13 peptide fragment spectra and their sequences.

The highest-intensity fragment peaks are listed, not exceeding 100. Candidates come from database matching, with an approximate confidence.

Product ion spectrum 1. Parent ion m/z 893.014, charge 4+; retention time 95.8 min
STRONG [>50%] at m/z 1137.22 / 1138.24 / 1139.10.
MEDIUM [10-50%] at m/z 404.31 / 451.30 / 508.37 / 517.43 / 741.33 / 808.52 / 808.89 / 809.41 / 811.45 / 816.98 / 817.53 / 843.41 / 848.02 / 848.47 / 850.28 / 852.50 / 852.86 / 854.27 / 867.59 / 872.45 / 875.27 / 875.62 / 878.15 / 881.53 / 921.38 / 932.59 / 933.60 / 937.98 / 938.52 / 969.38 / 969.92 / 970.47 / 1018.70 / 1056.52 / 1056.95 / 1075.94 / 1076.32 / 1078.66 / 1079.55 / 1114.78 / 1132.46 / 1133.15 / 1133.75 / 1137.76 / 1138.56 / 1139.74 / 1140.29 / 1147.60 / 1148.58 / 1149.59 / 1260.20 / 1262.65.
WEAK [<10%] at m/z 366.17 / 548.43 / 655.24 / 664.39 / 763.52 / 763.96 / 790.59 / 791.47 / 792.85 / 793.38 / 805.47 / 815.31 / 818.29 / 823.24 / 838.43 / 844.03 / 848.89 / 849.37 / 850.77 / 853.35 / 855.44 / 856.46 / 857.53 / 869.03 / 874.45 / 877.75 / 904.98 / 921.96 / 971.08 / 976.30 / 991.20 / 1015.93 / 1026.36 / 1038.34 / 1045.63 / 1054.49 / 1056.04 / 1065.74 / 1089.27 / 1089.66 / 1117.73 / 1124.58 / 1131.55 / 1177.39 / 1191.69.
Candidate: [TMTpro]-VIFPAAEDK[TMTpro]DQDLITIIGK[TMTpro]EDAVR - good
Mods: a TMTpro tag on the N-terminus, a TMTpro tag on K9 and a TMTpro tag on K19; Matched intensity: 12%; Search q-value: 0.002; Measured neutral mass: 3568.027 Da
Fragment ions:
ion	m/z
b15 2+	1133.15
b8	1147.60
b8 13C	1148.58
y14 2+	937.98
b1	404.31
y7	1078.66
b12 2+ or y21 3+	969.38
b10 2+	848.02
b2	517.43
y7 13C	1079.55
b9 2+	790.59
b3 or y15 3+	664.39
b13 2+	1026.36
y8	1191.69

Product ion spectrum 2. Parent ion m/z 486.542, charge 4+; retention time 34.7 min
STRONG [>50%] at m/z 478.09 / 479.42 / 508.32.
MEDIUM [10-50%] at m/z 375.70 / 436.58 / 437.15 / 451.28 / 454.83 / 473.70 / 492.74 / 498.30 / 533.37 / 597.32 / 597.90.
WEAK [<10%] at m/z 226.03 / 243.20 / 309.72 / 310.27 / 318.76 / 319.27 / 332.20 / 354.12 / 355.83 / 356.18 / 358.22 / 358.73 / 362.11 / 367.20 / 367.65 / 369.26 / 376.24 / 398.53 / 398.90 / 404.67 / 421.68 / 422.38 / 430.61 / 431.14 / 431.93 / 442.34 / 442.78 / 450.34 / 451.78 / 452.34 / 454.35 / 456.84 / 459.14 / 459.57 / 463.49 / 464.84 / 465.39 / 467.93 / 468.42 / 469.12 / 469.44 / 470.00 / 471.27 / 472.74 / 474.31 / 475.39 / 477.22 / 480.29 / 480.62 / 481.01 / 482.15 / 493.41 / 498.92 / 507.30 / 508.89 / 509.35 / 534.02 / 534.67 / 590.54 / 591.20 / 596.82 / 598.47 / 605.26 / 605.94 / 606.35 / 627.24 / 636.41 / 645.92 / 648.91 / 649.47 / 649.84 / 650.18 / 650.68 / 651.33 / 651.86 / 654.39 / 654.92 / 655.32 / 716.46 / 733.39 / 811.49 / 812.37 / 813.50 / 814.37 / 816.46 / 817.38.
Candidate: [TMTpro]-K[TMTpro]AEGAQNQGK[TMTpro] - firm
Mods: a TMTpro tag on the N-terminus, a TMTpro tag on K1 and a TMTpro tag on K10; Matched intensity: 24%; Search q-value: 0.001; Measured neutral mass: 1942.139 Da
Fragment ions:
ion	m/z
y2	508.32
b6 2+	597.32
b4 2+	498.30
b5 2+	533.37
y1	451.28
y4 2+	375.70
b7 2+	654.39
y3	636.41

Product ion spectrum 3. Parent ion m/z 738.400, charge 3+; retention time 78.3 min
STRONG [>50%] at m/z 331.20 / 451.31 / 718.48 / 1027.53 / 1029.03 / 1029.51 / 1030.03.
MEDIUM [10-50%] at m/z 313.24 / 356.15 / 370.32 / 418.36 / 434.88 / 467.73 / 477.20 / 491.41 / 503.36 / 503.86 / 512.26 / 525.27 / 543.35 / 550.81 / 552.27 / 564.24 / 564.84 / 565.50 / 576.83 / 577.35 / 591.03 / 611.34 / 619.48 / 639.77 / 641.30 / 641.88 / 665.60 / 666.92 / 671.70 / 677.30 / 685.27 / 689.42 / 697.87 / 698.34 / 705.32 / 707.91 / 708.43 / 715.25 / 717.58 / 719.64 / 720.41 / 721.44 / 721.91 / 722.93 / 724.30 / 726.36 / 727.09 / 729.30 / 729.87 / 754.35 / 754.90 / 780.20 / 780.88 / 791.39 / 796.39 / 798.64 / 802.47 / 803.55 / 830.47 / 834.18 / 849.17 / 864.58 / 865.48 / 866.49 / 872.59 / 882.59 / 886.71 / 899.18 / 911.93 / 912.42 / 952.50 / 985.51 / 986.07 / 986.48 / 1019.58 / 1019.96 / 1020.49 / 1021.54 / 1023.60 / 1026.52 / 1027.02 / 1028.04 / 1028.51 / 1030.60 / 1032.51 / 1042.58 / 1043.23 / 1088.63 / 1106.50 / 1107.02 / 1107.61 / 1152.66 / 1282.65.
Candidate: [TMTpro]-SQVVFSAEELIYPDRR - good
Mods: a TMTpro tag on the N-terminus; Matched intensity: 21%; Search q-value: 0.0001; Measured neutral mass: 2212.178 Da
Fragment ions:
ion	m/z
b4	718.48
y2	331.20
b15 2+	1020.49
b5	865.48
b10 2+	697.87
b9 2+	641.30
b8 2+	576.83
b3	619.48
y4	543.35
y2-H2O	313.24
b7	1023.60
y6-NH3	802.47
b5 13C	866.49
b6	952.50
b4 13C	719.64
b8	1152.66

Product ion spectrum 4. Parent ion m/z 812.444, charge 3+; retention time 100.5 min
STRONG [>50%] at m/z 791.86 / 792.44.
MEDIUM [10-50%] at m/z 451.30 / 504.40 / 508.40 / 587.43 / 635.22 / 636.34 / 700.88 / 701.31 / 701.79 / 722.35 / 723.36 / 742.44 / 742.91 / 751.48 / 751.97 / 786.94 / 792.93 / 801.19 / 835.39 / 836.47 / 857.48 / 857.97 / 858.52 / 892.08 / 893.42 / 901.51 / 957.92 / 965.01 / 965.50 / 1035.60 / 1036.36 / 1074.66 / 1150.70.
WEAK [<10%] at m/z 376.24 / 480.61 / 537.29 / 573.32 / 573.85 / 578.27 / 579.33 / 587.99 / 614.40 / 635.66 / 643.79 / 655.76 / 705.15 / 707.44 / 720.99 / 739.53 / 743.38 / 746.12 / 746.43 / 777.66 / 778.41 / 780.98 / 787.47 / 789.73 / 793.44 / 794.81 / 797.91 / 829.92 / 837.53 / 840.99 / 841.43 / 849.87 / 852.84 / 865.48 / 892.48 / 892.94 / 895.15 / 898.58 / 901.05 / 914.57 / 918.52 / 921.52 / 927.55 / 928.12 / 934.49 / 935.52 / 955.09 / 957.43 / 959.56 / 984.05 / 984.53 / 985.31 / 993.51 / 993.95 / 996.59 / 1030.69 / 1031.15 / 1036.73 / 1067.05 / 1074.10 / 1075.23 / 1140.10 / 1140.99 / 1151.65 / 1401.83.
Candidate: [TMTpro]-LQNLDALTNLTVLSMQSNR - good
Mods: a TMTpro tag on the N-terminus; Matched intensity: 29%; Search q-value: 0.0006; Measured neutral mass: 2434.310 Da
Fragment ions:
ion	m/z
b12-H2O 2+	791.86
b10 2+	701.31
y6	722.35
b12 2+	801.19
b13 2+	857.97
y7	835.39
b11-H2O 2+	742.44
y6 13C	723.36
y5	635.22
b14 2+	901.51
b11 2+	751.48
y4	504.40
y9	1035.60
b14-H2O 2+	892.08
b17 2+	1074.10
y3	376.24
y8	934.49
b16 2+	1030.69
b6	959.56

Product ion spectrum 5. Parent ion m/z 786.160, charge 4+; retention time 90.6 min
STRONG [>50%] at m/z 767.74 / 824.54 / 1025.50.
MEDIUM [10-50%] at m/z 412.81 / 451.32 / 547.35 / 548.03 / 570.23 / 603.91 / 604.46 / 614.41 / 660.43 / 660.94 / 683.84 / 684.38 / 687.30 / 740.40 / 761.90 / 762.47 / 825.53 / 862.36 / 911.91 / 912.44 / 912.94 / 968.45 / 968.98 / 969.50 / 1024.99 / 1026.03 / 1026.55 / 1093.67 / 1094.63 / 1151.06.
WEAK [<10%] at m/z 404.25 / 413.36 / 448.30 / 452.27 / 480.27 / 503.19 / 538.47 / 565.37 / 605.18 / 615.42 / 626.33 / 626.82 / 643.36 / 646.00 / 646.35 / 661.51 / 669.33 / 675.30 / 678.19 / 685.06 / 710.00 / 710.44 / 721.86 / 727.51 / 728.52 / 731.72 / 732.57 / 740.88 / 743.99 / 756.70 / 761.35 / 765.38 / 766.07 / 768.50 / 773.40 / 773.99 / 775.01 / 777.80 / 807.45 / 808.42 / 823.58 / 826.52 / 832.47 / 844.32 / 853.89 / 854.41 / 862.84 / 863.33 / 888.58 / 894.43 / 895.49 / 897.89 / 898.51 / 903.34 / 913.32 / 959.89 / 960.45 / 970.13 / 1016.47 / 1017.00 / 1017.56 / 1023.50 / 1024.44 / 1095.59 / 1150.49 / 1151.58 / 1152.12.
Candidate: [TMTpro]-MENQSENNDIDEVIIPTAPLYK[TMTpro] - firm
Mods: a TMTpro tag on the N-terminus and a TMTpro tag on K22; Matched intensity: 37%; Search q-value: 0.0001; Measured neutral mass: 3140.611 Da
Fragment ions:
ion	m/z
y4	824.54
y7 2+ or b2-H2O	547.35
y4 13C	825.53
b15 2+	1024.99
b14 2+	968.45
b13 2+	911.91
y1	451.32
y2	614.41
y7	1093.67
y4 2+	412.81
y7 13C	1094.63
y9 2+	660.43
y8 2+	603.91
b12 2+	862.36
y2 13C	615.42
b4	807.45
b6	1023.50
y5	895.49
y1 13C	452.27
b6 13C	1024.44
b5	894.43
y3	727.51
y13 2+	888.58
b2	565.37
b4 13C	808.42

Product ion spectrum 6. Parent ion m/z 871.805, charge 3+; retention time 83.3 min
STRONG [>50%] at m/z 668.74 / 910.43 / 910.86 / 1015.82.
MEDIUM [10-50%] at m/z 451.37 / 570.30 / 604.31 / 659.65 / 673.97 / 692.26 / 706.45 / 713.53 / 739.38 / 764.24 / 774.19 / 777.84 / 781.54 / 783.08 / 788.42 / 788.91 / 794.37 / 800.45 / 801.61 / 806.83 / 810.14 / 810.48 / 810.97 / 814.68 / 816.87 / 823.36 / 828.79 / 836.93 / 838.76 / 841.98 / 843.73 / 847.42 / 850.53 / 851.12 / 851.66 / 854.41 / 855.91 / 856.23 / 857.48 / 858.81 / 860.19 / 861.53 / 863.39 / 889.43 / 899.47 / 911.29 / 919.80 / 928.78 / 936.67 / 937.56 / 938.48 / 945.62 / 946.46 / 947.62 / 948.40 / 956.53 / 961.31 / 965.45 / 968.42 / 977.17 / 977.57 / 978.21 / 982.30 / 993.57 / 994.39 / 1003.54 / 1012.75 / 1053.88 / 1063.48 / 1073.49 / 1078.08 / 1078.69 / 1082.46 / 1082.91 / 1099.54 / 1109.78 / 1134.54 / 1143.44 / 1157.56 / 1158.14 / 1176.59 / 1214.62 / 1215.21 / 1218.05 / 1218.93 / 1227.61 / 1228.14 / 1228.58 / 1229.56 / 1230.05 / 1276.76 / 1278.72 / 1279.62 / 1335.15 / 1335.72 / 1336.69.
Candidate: [TMTpro]-LGFEDVIAEPVTTHSFDK[TMTpro] - good
Mods: a TMTpro tag on the N-terminus and a TMTpro tag on K18; Matched intensity: 13%; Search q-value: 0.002; Measured neutral mass: 2612.393 Da
Fragment ions:
ion	m/z
y9 2+	668.74
y1	451.37
y4	800.45
b9	1278.72
y9	1335.72
y3	713.53
y4 13C	801.61
y9 13C	1336.69
b7	1078.69
b12 2+	788.42
b6	965.45

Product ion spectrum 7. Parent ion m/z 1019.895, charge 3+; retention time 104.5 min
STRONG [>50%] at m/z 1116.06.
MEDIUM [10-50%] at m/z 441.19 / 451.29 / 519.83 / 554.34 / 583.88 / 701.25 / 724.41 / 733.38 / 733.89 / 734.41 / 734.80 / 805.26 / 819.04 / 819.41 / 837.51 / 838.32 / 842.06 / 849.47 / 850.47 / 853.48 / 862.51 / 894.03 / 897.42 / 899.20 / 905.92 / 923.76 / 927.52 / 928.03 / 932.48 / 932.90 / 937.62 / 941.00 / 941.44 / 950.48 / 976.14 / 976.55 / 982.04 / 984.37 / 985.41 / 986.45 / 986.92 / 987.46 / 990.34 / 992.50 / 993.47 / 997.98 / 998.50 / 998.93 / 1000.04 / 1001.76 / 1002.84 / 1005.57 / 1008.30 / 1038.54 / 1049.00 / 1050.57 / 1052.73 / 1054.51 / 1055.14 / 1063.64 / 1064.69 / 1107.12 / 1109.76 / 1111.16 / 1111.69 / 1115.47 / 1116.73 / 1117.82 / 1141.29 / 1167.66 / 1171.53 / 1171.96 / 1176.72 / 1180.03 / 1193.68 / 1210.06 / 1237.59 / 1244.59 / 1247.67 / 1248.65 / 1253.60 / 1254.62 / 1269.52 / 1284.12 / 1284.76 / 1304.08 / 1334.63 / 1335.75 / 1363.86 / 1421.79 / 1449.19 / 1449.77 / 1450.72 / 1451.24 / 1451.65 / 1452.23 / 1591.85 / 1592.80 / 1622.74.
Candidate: [TMTpro]-ADK[TMTpro]DQANDGLSSALLILYLDSAR - firm
Mods: a TMTpro tag on the N-terminus and a TMTpro tag on K3; Matched intensity: 37%; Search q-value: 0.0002; Measured neutral mass: 3056.663 Da
Fragment ions:
ion	m/z
b15 2+	1054.51
b14 2+	997.98
b8 2+	733.89
y9	1063.64
b16 2+	1111.16
b10 2+	819.04
y8	950.48
b8-NH3	1449.77
y7	837.51
y11	1247.67
y15	1591.85
y13	1421.79
y8-H2O or b13-H2O 2+	932.48
y10	1176.72
b4 2+	519.83
y15 13C	1592.80
y9 13C	1064.69
b13 2+	941.44
y6	724.41
y7 13C	838.32
b11 2+	862.51
b12 2+	905.92
b8-NH3 13C	1450.72
b17 2+	1167.66
y11 13C	1248.65
b5 2+	583.88
y21 2+	1284.12
b4	1038.54

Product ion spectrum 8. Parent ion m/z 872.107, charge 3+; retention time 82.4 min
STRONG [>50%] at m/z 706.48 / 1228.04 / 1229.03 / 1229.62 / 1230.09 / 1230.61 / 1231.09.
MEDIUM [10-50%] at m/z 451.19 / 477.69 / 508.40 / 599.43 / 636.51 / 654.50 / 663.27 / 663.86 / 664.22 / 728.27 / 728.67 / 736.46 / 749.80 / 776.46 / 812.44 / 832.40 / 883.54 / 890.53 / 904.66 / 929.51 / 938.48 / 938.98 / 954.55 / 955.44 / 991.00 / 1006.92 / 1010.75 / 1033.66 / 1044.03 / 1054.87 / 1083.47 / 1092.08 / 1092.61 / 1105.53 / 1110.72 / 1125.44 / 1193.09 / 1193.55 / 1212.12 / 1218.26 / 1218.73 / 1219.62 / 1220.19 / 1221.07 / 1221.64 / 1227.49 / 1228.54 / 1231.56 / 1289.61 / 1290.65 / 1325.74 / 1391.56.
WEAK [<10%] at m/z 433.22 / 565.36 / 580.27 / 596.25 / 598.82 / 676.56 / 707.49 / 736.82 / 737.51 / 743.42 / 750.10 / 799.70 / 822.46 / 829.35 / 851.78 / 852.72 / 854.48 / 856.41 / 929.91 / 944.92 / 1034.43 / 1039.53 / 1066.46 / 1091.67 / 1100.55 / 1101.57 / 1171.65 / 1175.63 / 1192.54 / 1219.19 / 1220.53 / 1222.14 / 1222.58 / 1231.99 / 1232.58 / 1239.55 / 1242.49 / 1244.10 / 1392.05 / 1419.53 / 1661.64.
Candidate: [TMTpro]-QYMEGFNDELEAFK[TMTpro]ER - good
Mods: a TMTpro tag on the N-terminus and a TMTpro tag on K14; Matched intensity: 16%; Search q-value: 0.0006; Measured neutral mass: 2613.299 Da
Fragment ions:
ion	m/z
b15 2+	1221.07
y8 2+	663.86
y3	736.46
b8	1289.61
y15 3+	728.27
y6	1083.47
b8-H2O 2+	636.51
y8	1325.74
y5	954.55
y4	883.54
b8 13C	1290.65
b2	596.25
y15 2+	1091.67
b4	856.41
b1	433.22
y11 2+	851.78
y7 2+	598.82
y13 2+	944.92

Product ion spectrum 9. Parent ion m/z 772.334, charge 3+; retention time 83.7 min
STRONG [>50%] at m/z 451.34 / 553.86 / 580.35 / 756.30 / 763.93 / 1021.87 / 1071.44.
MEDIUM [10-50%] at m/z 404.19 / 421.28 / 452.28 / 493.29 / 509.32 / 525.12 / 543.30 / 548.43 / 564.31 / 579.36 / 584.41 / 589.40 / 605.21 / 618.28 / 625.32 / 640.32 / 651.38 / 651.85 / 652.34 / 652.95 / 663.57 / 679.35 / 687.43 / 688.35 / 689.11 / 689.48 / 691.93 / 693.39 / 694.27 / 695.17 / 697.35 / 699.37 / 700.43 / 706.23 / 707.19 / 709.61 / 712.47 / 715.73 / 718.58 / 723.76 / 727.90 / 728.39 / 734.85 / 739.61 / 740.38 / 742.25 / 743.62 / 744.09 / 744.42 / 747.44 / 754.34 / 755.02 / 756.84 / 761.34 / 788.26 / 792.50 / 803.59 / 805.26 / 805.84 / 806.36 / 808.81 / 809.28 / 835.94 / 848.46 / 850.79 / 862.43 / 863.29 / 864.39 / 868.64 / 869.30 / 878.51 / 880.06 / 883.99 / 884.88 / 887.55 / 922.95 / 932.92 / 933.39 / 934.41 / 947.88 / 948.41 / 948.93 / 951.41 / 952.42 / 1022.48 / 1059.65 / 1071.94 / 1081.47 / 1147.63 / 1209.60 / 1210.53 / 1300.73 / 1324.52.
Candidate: [TMTpro]-SWDEEEEDEYDYFVR - good
Mods: a TMTpro tag on the N-terminus; Matched intensity: 20%; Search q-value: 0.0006; Measured neutral mass: 2313.980 Da
Fragment ions:
ion	m/z
b14 2+	1071.44
y8 2+	553.86
b13 2+	1021.87
b5-H2O	933.39
y6	862.43
y3	421.28
b10 2+	808.81
y5	699.37
y9 2+	618.28
b5	951.41
y4	584.41
y11 2+	747.44
b5 13C	952.42
b8	1324.52
y13 2+	869.30
b7 2+	605.21
b7	1209.60
b12 2+	947.88
b3	693.39

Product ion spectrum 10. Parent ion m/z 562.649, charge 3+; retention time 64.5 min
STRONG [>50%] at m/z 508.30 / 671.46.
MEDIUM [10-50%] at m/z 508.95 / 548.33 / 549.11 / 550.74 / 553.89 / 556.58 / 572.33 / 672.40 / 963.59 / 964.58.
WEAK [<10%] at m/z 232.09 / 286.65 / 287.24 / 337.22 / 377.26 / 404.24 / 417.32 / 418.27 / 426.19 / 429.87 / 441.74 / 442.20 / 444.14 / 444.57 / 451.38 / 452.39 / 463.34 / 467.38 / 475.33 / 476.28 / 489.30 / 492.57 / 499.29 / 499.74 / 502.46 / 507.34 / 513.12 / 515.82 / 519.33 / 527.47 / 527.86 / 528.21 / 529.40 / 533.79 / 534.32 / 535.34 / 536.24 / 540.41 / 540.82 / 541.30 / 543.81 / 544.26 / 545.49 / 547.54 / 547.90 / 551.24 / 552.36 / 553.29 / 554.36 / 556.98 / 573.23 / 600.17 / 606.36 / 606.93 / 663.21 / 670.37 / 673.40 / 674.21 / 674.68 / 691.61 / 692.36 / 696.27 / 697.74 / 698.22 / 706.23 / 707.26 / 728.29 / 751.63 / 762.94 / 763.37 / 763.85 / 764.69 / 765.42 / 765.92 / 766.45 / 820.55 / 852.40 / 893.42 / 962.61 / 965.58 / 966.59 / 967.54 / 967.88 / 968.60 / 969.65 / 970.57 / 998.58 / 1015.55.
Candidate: [TMTpro]-AVPVPNMTPSGVGR - good
Mods: a TMTpro tag on the N-terminus; Matched intensity: 33%; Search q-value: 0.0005; Measured neutral mass: 1684.925 Da
Fragment ions:
ion	m/z
y10 2+	508.30
b4	671.46
y6	572.33
b4 13C	672.40
parent-H2O 3+	556.58
b2 or y5	475.33
y6 13C	573.23
y10	1015.55
y2	232.09

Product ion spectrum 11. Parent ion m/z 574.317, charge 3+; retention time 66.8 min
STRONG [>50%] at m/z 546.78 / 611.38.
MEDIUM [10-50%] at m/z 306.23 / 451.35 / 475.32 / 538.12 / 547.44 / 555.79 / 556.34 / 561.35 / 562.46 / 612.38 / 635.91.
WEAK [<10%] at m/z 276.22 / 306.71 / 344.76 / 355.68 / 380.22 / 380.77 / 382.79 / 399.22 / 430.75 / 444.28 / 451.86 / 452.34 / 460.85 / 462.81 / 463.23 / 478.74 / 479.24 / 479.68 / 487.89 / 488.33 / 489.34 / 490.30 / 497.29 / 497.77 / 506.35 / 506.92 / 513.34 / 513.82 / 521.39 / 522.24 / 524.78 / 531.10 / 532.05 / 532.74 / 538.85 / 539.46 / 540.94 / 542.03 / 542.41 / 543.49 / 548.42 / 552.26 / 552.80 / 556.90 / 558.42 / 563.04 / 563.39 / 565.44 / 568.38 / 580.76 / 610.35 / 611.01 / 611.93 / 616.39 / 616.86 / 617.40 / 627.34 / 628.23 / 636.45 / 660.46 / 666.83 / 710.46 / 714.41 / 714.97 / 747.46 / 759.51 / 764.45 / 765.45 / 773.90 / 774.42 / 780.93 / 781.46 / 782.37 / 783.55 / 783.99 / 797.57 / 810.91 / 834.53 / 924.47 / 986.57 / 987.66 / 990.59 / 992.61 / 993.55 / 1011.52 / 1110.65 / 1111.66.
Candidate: [TMTpro]-IQFAC[Carbamidomethyl]SVC[Carbamidomethyl]K[TMTpro] - firm
Mods: a TMTpro tag on the N-terminus, carbamidomethylation on C5, carbamidomethylation on C8 and a TMTpro tag on K9; Matched intensity: 40%; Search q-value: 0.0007; Measured neutral mass: 1719.929 Da
Fragment ions:
ion	m/z
b7-H2O 2+	546.78
y2	611.38
b7 2+	555.79
y1	451.35
y2 2+	306.23
b8 2+	635.91
b7	1110.65
b4	764.45
y3	710.46
b7 13C	1111.66
y4	797.57
b5	924.47
b4 13C	765.45

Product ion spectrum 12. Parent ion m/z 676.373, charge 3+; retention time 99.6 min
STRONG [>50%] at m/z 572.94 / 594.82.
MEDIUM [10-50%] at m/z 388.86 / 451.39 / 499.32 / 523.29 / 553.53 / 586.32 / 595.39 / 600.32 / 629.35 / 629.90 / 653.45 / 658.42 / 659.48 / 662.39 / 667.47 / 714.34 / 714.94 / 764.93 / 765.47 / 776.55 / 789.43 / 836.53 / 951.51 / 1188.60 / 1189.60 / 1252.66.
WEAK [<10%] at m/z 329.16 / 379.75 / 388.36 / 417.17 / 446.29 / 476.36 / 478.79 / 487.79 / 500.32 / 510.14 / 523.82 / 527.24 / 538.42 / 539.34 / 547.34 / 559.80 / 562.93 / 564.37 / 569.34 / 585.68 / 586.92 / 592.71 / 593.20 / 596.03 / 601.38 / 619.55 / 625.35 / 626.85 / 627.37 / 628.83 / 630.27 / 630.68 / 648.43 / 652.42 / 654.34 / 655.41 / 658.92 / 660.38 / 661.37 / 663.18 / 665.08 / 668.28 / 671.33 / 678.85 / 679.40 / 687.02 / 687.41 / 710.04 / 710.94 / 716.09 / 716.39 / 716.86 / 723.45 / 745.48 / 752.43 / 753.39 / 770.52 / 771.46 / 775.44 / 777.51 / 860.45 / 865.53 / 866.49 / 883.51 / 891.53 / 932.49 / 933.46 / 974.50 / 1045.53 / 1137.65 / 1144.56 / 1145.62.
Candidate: [TMTpro]-SDFYDIVLVATPLNR - good
Mods: a TMTpro tag on the N-terminus; Matched intensity: 33%; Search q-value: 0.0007; Measured neutral mass: 2026.097 Da
Fragment ions:
ion	m/z
b7 2+	572.94
b8 2+	629.35
b11 2+	764.93
y4	499.32
b10 2+	714.34
y5	600.32
y6-H2O	653.45
a4	789.43
b6 2+	523.29
y7	770.52
y5 13C	601.38
y6	671.33
y4 13C	500.32
y8	883.51
b5	932.49
b6	1045.53
b7	1144.56
y12 2+	687.41
y7 13C	771.46
b5 13C	933.46
b7 13C	1145.62

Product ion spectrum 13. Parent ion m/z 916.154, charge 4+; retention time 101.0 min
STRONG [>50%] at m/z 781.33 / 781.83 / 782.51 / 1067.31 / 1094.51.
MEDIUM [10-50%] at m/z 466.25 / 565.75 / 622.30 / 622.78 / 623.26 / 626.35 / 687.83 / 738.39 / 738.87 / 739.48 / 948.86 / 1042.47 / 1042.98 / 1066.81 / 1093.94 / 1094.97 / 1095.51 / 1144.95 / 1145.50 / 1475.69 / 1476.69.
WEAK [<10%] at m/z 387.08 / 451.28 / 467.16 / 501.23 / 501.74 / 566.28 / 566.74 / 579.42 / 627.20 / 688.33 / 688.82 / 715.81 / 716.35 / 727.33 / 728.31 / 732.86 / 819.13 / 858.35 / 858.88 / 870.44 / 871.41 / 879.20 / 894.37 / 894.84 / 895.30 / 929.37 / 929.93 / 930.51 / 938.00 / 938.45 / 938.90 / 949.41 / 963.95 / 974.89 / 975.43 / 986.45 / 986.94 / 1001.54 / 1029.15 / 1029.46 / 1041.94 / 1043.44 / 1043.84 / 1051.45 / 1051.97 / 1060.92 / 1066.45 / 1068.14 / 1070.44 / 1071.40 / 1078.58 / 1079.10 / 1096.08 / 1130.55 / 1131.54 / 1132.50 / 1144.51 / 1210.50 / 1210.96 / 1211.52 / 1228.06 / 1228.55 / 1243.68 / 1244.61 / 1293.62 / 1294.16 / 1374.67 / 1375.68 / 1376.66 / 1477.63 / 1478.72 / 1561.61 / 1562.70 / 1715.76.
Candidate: [TMTpro]-C[Carbamidomethyl]EYLMELMTPAAC[Carbamidomethyl]PEPPPEAPTEDDHDEL - good
Mods: a TMTpro tag on the N-terminus, carbamidomethylation on C1 and carbamidomethylation on C13; Matched intensity: 28%; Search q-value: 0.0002; Measured neutral mass: 3660.587 Da
Fragment ions:
ion	m/z
y14 2+	781.83
b3-H2O	739.48
b9 2+	738.39
y21 2+	1144.95
y20 2+	1093.94
b7 2+	622.30
b8 2+	687.83
b6 2+	565.75
b9	1475.69
b15-H2O 2+	1041.94
y22 2+	1210.50
b14 2+	986.94
b6	1130.55
a2	566.28
b4	870.44
b8	1374.67
y14	1561.61
y9	1070.44
b6 13C	1131.54
y14 13C	1562.70
b5	1001.54
b4 13C	871.41
b7	1243.68
y9 13C	1071.40
y16 2+	894.37

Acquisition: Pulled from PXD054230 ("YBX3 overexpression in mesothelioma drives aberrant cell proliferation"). Material from Homo sapiens was analysed. The study examines changes in RNA-binding proteins in malignant pleural mesothelioma using orthogonal organic phase separation (OOPS). Interfaces (RNA-bound proteins) and inputs (total proteome) of three patient-derived mesothelioma cell lines and healthy primary control cells grown under standard conditions were TMT-multiplexed and analysed, with each deposited result covering all cell lines. Experimental condition: material: cultured cells; mixed conditions: mesothelioma patient-derived cell lines 7T, 8T, 13T and healthy primary control cells. The digesting enzyme was trypsin. Acquired on Orbitrap Fusion Lumos with CID. Low-resolution MS/MS; allow 0.5 m/z on fragment masses.